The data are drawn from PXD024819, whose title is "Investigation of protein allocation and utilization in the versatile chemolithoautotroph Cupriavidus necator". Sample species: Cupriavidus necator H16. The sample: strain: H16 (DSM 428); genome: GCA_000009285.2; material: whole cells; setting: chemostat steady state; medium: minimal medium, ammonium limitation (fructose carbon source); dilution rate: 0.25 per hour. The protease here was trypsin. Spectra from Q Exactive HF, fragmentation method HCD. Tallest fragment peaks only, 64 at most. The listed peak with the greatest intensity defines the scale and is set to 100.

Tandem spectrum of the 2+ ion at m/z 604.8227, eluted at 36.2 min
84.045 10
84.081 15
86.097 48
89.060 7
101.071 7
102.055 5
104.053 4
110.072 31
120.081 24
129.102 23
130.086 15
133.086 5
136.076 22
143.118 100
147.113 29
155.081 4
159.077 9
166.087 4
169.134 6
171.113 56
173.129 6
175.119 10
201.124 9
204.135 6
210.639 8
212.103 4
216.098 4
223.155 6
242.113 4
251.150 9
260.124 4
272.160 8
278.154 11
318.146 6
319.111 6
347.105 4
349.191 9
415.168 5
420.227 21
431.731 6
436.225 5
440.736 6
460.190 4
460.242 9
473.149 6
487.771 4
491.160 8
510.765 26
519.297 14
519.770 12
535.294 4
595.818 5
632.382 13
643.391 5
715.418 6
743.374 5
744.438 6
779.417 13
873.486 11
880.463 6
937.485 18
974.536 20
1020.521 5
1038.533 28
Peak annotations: 147.113 -> y1, 278.154 -> y2, 349.191 -> y3, 420.227 -> y4, 519.297 -> y5, 632.382 -> y6, 779.417 -> y7, 880.463 -> y8, 440.736 -> y8²⁺, 937.485 -> y9, 1038.533 -> y10, 519.770 -> y10²⁺, 171.113 -> b2, 272.160 -> b3, 129.102 -> y1-H2O, 130.086 -> y1-NH3, 715.418 -> y7-CH4SO, 431.731 -> y8-H2O²⁺, 873.486 -> y9-CH4SO, 460.242 -> y9-H2O²⁺, 974.536 -> y10-CH4SO, 1020.521 -> y10-H2O, 487.771 -> y10-CH4SO²⁺, 510.765 -> y10-H2O²⁺, 143.118 -> a2, 595.818 -> p-H2O²⁺, 159.077 -> int. TG, 173.129 -> int. VT-CO, 201.124 -> int. VT, 242.113 -> int. TGT-H2O, 260.124 -> int. TGT, 84.081 -> immonium K-NH3, 86.097 -> immonium L/I, 104.053 -> immonium M
Top hit: AVTGTM[+15.9949]LVAAMK
Assignment confidence: 99%
PTMs: oxidation on M6 | Formula: C51H93N13O16S2 | Calculated mass: 1207.6305 Da | Precursor mass error: +0.3 ppm | Intensity explained: 71% | Cleavages seen: 10 of 11 | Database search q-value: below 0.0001 | Protein match: Argininosuccinate synthase (argG, Q0JY61) | Protein positions: 108-119 | Species: Cupriavidus necator | Neutral mass: 1207.631 Da | Order not shown by the fragments: A1-V2